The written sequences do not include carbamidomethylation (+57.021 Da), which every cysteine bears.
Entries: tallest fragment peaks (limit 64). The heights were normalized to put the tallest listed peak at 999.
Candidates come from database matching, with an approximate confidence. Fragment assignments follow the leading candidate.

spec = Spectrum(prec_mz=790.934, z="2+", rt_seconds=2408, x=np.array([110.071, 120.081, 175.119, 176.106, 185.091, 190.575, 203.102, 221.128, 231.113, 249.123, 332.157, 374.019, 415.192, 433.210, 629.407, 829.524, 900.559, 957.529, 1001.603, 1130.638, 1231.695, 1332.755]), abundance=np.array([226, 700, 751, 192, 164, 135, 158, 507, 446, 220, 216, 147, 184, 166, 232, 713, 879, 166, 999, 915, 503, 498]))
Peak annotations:
mz,ion
120.081,immonium F
175.119,y1+
185.091,internal-TT-H2O
203.102,internal-TT
221.128,a2+
231.113,b2-H2O+
249.123,b2+
332.157,b3-H2O+
433.210,b4-H2O+
629.407,y5+
829.524,y7+
900.559,y8+
1001.603,y9+
1130.638,y10+
1231.695,y11+
1332.755,y12+
Sequence: FTTTETASLNVIKR
Estimated probability: 0.99
Share of listed intensity explained: 88%; From protein: Transcriptional regulator NrdR (nrdR, A0ACD4BAF9); Position in protein: 38-51; Order not fixed by the main ion series: F1-T2, S8-L9, N10-K13

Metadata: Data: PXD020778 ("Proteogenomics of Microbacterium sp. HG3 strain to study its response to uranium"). The sample was obtained from Microbacterium sp. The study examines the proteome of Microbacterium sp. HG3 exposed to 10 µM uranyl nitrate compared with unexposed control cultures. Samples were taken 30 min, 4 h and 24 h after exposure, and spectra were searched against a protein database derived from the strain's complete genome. Recorded for this sample: strain: HG3. The digest was prepared with trypsin. Run on Q Exactive HF.